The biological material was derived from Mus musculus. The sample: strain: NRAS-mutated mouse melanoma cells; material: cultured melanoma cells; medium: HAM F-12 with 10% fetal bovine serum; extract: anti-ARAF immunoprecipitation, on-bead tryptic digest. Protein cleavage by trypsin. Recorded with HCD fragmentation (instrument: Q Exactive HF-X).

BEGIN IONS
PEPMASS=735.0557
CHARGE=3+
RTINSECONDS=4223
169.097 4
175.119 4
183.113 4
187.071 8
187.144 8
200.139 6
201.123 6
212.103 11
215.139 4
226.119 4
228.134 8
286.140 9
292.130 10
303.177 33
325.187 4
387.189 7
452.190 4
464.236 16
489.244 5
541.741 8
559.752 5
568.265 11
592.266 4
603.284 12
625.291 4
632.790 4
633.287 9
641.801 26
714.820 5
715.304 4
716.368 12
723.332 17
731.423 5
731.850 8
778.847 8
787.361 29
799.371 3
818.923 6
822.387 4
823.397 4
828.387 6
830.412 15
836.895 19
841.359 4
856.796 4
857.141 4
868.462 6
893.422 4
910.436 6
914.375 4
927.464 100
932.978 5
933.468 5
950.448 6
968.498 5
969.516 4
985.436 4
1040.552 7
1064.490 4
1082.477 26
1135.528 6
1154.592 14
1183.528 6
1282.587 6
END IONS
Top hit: LGPAEVWTSRQALQDLYQK
Est. probability: 60%
Precursor neutral mass: 2202.145 Da
Identified fragments: y(13)(2+) (818.923), y(14)(2+) (868.462), y(15)(2+) (932.978), y(16)(2+) (968.498)